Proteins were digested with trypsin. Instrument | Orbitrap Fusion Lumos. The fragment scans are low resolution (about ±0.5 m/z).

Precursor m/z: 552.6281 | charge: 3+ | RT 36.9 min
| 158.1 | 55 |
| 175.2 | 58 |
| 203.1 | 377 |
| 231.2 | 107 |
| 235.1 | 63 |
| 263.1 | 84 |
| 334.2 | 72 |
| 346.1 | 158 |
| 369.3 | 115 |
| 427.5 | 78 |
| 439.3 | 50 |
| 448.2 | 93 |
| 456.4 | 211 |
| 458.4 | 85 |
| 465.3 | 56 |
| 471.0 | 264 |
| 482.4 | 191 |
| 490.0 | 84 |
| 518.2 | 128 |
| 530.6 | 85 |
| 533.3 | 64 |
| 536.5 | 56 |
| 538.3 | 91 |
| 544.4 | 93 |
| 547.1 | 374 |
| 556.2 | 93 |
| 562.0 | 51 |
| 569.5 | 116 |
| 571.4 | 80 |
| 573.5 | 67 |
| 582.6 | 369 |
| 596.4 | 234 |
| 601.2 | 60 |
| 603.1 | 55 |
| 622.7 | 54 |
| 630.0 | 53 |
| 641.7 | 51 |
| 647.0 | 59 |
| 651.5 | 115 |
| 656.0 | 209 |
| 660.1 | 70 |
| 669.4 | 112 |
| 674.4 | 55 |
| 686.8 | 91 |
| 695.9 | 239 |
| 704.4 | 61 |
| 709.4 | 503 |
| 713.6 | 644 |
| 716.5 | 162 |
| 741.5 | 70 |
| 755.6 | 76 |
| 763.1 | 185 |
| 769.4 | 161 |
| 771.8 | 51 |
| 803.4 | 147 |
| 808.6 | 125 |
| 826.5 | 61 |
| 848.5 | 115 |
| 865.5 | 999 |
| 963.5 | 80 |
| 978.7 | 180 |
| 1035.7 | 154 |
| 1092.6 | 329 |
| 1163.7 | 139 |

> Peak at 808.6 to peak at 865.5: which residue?
A gap of 56.9 fits glycine (G), residue mass 57.0.

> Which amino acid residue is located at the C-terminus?
R = arginine.

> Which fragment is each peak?
y8 865.5 | y14(2+) 713.6 | y6 709.4 | a2 203.1 | y12(2+) 582.6 | y11 1092.6 | y5 596.4 | y13(2+) 656.0 | y4 482.4 | y15(2+) 763.1 | y9 978.7 | b3 or y10(3+) 346.1 | y10 1035.7 | y12 1163.7 | y10(2+) 518.2 | y7 808.6 | y3 369.3 | b9 or y8-17 848.5 | b2 231.2 | y9(2+) 490.0 | b15(2+) 741.5 | y14-18(2+) 704.4 | y1 175.2 | y1-17 158.1

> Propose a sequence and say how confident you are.
- MVDFAGGIGVLNLGHR 99%